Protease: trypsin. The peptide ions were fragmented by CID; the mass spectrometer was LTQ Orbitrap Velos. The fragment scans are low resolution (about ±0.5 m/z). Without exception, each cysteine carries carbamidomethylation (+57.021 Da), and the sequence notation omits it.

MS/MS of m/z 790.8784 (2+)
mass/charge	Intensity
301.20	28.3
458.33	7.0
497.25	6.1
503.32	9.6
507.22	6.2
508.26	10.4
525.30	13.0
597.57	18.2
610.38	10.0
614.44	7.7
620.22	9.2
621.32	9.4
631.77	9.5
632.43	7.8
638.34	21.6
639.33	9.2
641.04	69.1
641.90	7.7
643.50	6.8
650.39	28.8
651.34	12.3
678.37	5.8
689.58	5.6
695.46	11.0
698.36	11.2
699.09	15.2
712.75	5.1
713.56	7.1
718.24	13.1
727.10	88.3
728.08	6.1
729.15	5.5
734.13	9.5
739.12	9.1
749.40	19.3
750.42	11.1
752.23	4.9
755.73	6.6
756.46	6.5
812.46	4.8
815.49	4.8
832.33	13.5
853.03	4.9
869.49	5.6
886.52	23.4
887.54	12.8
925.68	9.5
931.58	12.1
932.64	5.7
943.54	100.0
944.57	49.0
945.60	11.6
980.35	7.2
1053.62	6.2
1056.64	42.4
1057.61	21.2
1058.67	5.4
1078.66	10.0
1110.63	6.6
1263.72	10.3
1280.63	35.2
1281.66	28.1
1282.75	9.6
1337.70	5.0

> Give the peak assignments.
| m/z | ion |
|---|---|
| 503.32 | y_5 |
| 650.39 | y_6 |
| 749.40 | y_7 |
| 886.52 | y_8 |
| 943.54 | y_9 |
| 1056.64 | y_10 |
| 597.57 | y_11++ |
| 698.36 | y_13++ |
| 734.13 | y_14++ |
| 525.30 | b_5 |
| 638.34 | b_6 |
| 695.46 | b_7 |
| 832.33 | b_8 |
| 931.58 | b_9 |
| 1078.66 | b_10 |
| 1337.70 | b_13 |
| 869.49 | y_8-NH3 |
| 1263.72 | y_12-NH3 |
| 507.22 | b_5-H2O |
| 508.26 | b_5-NH3 |
| 620.22 | b_6-H2O |
| 621.32 | b_6-NH3 |
| 678.37 | b_7-NH3 |
| 815.49 | b_8-NH3 |
| 497.25 | a_5 |
| 610.38 | a_6 |
| 301.20 | b_3 or y_3 |
| 641.04 | y_12++ or b_12++ |
| 1280.63 | y_12 or b_12 |
| 639.33 | b_6 isotope |
| 651.34 | y_6 isotope |
| 750.42 | y_7 isotope |
| 887.54 | y_8 isotope |
| 932.64 | b_9 isotope |
| 944.57 | y_9 isotope |
| 1057.61 | y_10 isotope |

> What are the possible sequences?
1. NADSHLGHVFSDGPK 0.99

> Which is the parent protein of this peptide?
peptide-methionine (R)-S-oxide reductase (pmsR, Q600B0, Mesomycoplasma hyopneumoniae), residues 93 to 107.

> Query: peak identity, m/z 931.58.
Identity of m/z 931.58: b_9 - the first 9 residues (NADSHLGHV), charge 1+.

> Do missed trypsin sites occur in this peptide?
No site was missed.